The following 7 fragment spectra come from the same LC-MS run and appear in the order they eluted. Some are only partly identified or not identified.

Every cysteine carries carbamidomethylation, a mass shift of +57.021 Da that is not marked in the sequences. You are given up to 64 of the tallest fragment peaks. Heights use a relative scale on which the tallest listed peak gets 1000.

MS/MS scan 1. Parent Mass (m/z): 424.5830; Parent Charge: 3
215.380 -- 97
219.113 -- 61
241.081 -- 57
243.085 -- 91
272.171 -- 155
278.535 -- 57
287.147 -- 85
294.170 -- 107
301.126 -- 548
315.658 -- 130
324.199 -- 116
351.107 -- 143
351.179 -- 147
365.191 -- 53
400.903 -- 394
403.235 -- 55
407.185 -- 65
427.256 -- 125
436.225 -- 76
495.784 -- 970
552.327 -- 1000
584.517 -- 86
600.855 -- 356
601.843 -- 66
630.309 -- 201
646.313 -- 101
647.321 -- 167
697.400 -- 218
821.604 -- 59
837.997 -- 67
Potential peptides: {"APLHRPQK(+72.02)PR": 0.70}
Ion assignments:
215.380 -- 97 <unassigned>
219.113 -- 61 <unassigned>
241.081 -- 57 <unassigned>
243.085 -- 91 <unassigned>
272.171 -- 155 <y2>
278.535 -- 57 <unassigned>
287.147 -- 85 <unassigned>
294.170 -- 107 <internal HR>
301.126 -- 548 <unassigned>
315.658 -- 130 <unassigned>
324.199 -- 116 <unassigned>
351.107 -- 143 <unassigned>
351.179 -- 147 <unassigned>
365.191 -- 53 <unassigned>
400.903 -- 394 <y9+++>
403.235 -- 55 <unassigned>
407.185 -- 65 <unassigned>
427.256 -- 125 <y6++>
436.225 -- 76 <unassigned>
495.784 -- 970 <y7++>
552.327 -- 1000 <y8++>
584.517 -- 86 <unassigned>
600.855 -- 356 <y9++>
601.843 -- 66 <unassigned>
630.309 -- 201 <unassigned>
646.313 -- 101 <unassigned>
647.321 -- 167 <unassigned>
697.400 -- 218 <y5>
821.604 -- 59 <unassigned>
837.997 -- 67 <unassigned>

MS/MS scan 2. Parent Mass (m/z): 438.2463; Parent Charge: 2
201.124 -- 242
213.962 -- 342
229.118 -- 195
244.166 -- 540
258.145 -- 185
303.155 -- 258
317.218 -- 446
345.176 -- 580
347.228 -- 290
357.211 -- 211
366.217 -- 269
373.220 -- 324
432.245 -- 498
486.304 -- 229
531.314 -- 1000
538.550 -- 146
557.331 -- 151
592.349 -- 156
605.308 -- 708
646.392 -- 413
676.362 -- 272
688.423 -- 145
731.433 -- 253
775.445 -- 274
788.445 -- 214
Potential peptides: {"SGK(+72.02)VDGLK": 0.90}
Ion assignments:
201.124 -- 242 <unassigned>
213.962 -- 342 <unassigned>
229.118 -- 195 <unassigned>
244.166 -- 540 <unassigned>
258.145 -- 185 <internal GK(+72.02)>
303.155 -- 258 <unassigned>
317.218 -- 446 <y3>
345.176 -- 580 <b3>
347.228 -- 290 <unassigned>
357.211 -- 211 <y6-H2O++>
366.217 -- 269 <y6++>
373.220 -- 324 <unassigned>
432.245 -- 498 <y4>
486.304 -- 229 <unassigned>
531.314 -- 1000 <y5>
538.550 -- 146 <unassigned>
557.331 -- 151 <unassigned>
592.349 -- 156 <unassigned>
605.308 -- 708 <unassigned>
646.392 -- 413 <unassigned>
676.362 -- 272 <unassigned>
688.423 -- 145 <unassigned>
731.433 -- 253 <y6>
775.445 -- 274 <unassigned>
788.445 -- 214 <y7>

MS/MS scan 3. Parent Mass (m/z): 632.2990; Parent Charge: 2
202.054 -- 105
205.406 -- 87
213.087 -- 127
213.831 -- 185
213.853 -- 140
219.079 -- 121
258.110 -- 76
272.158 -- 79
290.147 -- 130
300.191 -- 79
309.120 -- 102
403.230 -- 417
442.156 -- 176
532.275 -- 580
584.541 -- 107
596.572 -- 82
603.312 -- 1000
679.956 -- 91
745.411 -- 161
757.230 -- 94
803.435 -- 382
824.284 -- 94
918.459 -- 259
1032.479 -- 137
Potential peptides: {"ETNDK(+72.02)AELDR via the M+1 peak": 0.90}
Ion assignments:
202.054 -- 105 <unassigned>
205.406 -- 87 <unassigned>
213.087 -- 127 <b2-H2O>
213.831 -- 185 <unassigned>
213.853 -- 140 <unassigned>
219.079 -- 121 <unassigned>
258.110 -- 76 <unassigned>
272.158 -- 79 <unassigned>
290.147 -- 130 <y2>
300.191 -- 79 <unassigned>
309.120 -- 102 <unassigned>
403.230 -- 417 <y3>
442.156 -- 176 <b4-H2O>
532.275 -- 580 <y4>
584.541 -- 107 <unassigned>
596.572 -- 82 <unassigned>
603.312 -- 1000 <y5>
679.956 -- 91 <unassigned>
745.411 -- 161 <unassigned>
757.230 -- 94 <unassigned>
803.435 -- 382 <y6>
824.284 -- 94 <unassigned>
918.459 -- 259 <y7>
1032.479 -- 137 <unassigned>

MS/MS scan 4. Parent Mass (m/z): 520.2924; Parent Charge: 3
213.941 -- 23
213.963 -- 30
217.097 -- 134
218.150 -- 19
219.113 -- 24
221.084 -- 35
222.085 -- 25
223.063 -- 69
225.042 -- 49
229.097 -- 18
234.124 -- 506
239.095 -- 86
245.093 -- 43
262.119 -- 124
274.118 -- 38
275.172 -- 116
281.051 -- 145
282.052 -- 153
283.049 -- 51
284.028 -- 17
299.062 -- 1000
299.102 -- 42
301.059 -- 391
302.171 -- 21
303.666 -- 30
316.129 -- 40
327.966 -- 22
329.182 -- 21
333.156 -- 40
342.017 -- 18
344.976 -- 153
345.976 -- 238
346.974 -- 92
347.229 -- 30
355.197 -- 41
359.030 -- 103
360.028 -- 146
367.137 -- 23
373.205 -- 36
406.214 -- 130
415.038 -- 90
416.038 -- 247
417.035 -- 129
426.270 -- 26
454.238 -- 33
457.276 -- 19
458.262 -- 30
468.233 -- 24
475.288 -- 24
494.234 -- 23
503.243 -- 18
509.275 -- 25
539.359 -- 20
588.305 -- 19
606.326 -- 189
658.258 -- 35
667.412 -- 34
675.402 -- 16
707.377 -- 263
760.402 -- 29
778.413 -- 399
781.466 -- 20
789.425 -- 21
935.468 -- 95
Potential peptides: {"K(+72.02)PKLQNATPTNFK": 0.70, "KPK(+72.02)LQNATPTNFK": 0.05}
Positional isomers that this scan does not fully resolve.
Ion assignments for the leading candidate:
213.941 -- 23 <unassigned>
213.963 -- 30 <unassigned>
217.097 -- 134 <unassigned>
218.150 -- 19 <unassigned>
219.113 -- 24 <unassigned>
221.084 -- 35 <unassigned>
222.085 -- 25 <unassigned>
223.063 -- 69 <unassigned>
225.042 -- 49 <unassigned>
229.097 -- 18 <unassigned>
234.124 -- 506 <unassigned>
239.095 -- 86 <unassigned>
245.093 -- 43 <unassigned>
262.119 -- 124 <unassigned>
274.118 -- 38 <unassigned>
275.172 -- 116 <unassigned>
281.051 -- 145 <unassigned>
282.052 -- 153 <unassigned>
283.049 -- 51 <unassigned>
284.028 -- 17 <unassigned>
299.062 -- 1000 <unassigned>
299.102 -- 42 <unassigned>
301.059 -- 391 <unassigned>
302.171 -- 21 <unassigned>
303.666 -- 30 <y5++>
316.129 -- 40 <unassigned>
327.966 -- 22 <unassigned>
329.182 -- 21 <unassigned>
333.156 -- 40 <unassigned>
342.017 -- 18 <unassigned>
344.976 -- 153 <unassigned>
345.976 -- 238 <unassigned>
346.974 -- 92 <unassigned>
347.229 -- 30 <unassigned>
355.197 -- 41 <unassigned>
359.030 -- 103 <unassigned>
360.028 -- 146 <unassigned>
367.137 -- 23 <unassigned>
373.205 -- 36 <unassigned>
406.214 -- 130 <unassigned>
415.038 -- 90 <unassigned>
416.038 -- 247 <unassigned>
417.035 -- 129 <unassigned>
426.270 -- 26 <b3>
454.238 -- 33 <unassigned>
457.276 -- 19 <unassigned>
458.262 -- 30 <unassigned>
468.233 -- 24 <unassigned>
475.288 -- 24 <unassigned>
494.234 -- 23 <unassigned>
503.243 -- 18 <unassigned>
509.275 -- 25 <y4>
539.359 -- 20 <b4>
588.305 -- 19 <y5-H2O>
606.326 -- 189 <y5>
658.258 -- 35 <unassigned>
667.412 -- 34 <b5>
675.402 -- 16 <unassigned>
707.377 -- 263 <y6>
760.402 -- 29 <y7-H2O>
778.413 -- 399 <y7>
781.466 -- 20 <b6>
789.425 -- 21 <unassigned>
935.468 -- 95 <unassigned>

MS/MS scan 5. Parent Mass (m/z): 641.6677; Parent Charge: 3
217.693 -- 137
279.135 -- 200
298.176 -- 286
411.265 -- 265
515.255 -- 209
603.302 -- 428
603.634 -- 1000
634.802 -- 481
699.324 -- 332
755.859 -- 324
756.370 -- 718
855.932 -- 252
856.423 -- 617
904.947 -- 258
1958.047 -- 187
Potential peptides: {"IPK(+72.02)LEPEEQNRPNER via the M+2 peak": 0.40}
Ion assignments:
217.693 -- 137 <unassigned>
279.135 -- 200 <unassigned>
298.176 -- 286 <unassigned>
411.265 -- 265 <b3>
515.255 -- 209 <y4>
603.302 -- 428 <y14+++>
603.634 -- 1000 <y14+++ iso1>
634.802 -- 481 <y10++>
699.324 -- 332 <y11++>
755.859 -- 324 <y12++>
756.370 -- 718 <unassigned>
855.932 -- 252 <y13++>
856.423 -- 617 <unassigned>
904.947 -- 258 <unassigned>
1958.047 -- 187 <unassigned>

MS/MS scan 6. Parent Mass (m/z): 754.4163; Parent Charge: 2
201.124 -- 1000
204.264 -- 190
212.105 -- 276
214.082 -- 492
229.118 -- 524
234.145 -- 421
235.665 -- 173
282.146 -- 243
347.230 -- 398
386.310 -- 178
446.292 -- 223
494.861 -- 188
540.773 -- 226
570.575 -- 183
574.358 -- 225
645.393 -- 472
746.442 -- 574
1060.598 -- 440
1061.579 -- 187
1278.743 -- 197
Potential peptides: {"EVAFNK(+72.02)TAQVLSK via the M+1 peak": 0.90}
Ion assignments:
201.124 -- 1000 <a2>
204.264 -- 190 <unassigned>
212.105 -- 276 <unassigned>
214.082 -- 492 <unassigned>
229.118 -- 524 <b2>
234.145 -- 421 <y2>
235.665 -- 173 <unassigned>
282.146 -- 243 <b3-H2O>
347.230 -- 398 <y3>
386.310 -- 178 <unassigned>
446.292 -- 223 <y4>
494.861 -- 188 <unassigned>
540.773 -- 226 <unassigned>
570.575 -- 183 <unassigned>
574.358 -- 225 <y5>
645.393 -- 472 <y6>
746.442 -- 574 <y7>
1060.598 -- 440 <y9>
1061.579 -- 187 <unassigned>
1278.743 -- 197 <unassigned>

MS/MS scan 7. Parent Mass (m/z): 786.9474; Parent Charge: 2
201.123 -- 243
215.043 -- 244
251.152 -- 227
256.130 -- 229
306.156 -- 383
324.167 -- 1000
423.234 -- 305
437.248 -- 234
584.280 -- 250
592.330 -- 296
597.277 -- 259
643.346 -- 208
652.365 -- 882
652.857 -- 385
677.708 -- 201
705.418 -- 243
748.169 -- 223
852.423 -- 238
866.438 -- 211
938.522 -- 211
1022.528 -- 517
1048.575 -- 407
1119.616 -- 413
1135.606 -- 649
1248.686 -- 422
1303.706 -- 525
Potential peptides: {"IGVPSATEIIK(+72.02)ASSK": 0.25, "IGVPSATEIIKASSK(+72.02)": 0.15}
Positional isomers that this scan does not fully resolve.
Ion assignments for the leading candidate:
201.123 -- 243 <unassigned>
215.043 -- 244 <unassigned>
251.152 -- 227 <unassigned>
256.130 -- 229 <internal PSA>
306.156 -- 383 <unassigned>
324.167 -- 1000 <unassigned>
423.234 -- 305 <unassigned>
437.248 -- 234 <unassigned>
584.280 -- 250 <unassigned>
592.330 -- 296 <y5>
597.277 -- 259 <unassigned>
643.346 -- 208 <y12-H2O++>
652.365 -- 882 <y12++>
652.857 -- 385 <unassigned>
677.708 -- 201 <unassigned>
705.418 -- 243 <y6>
748.169 -- 223 <unassigned>
852.423 -- 238 <unassigned>
866.438 -- 211 <unassigned>
938.522 -- 211 <unassigned>
1022.528 -- 517 <unassigned>
1048.575 -- 407 <y9>
1119.616 -- 413 <y10>
1135.606 -- 649 <unassigned>
1248.686 -- 422 <unassigned>
1303.706 -- 525 <y12>

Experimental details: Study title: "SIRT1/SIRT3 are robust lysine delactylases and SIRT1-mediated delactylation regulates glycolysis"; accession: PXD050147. The sample is from Homo sapiens. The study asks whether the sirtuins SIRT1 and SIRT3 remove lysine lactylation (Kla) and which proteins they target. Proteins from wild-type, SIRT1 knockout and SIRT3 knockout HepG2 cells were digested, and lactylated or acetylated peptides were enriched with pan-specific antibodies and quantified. HepG2 cell lysates were digested in solution with trypsin. Peptides were enriched with pan anti-Kla or pan anti-Kac antibody beads in NETN buffer, eluted with 0.1% TFA, and analysed label-free on a Q Exactive HF. Sample details: strain: HepG2; material: cells; health: hepatoblastoma; genotype: SIRT1 knockout; extract: lysine lactylation peptide enrichment (pan anti-Kla). Cleaved with trypsin. The instrument in this experiment was Q Exactive HF; ions were fragmented by HCD.